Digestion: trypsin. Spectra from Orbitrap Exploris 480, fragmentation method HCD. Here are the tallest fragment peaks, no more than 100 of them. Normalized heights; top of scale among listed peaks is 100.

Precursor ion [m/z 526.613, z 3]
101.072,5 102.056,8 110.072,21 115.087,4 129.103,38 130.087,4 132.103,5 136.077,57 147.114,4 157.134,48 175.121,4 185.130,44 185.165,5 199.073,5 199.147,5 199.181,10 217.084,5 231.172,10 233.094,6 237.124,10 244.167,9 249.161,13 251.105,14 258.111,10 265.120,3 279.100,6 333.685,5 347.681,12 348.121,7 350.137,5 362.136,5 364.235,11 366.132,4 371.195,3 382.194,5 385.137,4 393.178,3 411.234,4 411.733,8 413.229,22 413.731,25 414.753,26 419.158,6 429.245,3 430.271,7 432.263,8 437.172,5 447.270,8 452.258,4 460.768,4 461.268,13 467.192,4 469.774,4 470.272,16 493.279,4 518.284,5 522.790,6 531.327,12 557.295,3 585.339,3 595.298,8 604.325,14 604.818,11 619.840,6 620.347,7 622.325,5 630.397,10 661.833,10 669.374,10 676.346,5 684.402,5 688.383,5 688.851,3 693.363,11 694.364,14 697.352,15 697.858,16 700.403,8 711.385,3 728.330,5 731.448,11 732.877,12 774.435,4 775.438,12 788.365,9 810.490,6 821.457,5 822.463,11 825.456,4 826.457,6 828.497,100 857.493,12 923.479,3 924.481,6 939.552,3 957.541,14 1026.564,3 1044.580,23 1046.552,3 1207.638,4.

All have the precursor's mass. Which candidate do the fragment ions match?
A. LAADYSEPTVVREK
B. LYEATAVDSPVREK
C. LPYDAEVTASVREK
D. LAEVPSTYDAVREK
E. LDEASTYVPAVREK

The answer is A.

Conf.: 0.99
Interpreted peaks:
y1: 147.114
y3: 432.263
y4: 531.327
y5: 630.397
y6: 731.448
y7: 828.497
y7++: 414.753
y8: 957.541
y9: 1044.580
y9++: 522.790
y10: 1207.638
y10++: 604.325
y11++: 661.833
y12++: 697.352
y13++: 732.877
b2: 185.130
b4: 371.195
y1-H2O: 129.103
y1-NH3: 130.087
y7-H2O: 810.490
y8-H2O++: 470.272
y9-H2O: 1026.564
a2: 157.134
int SE-H2O: 199.073
int VV: 199.147
int SE: 217.084
int YS-H2O: 233.094
int YS: 251.105
int AAD: 258.111
int DY: 279.100
int DYS-H2O: 348.121
int ADY: 350.137
int DYS: 366.132
int ADYS: 437.172
Imm-E: 102.056
Imm-Y: 136.077
y12++ 13C: 697.858
Another precursor seems to contribute: LLHEEAKVL [z=2] - y1 132.103, y2 231.172, b3 364.235, b4 493.279, b5 622.325, b6 693.363, b7 821.457, y7 825.456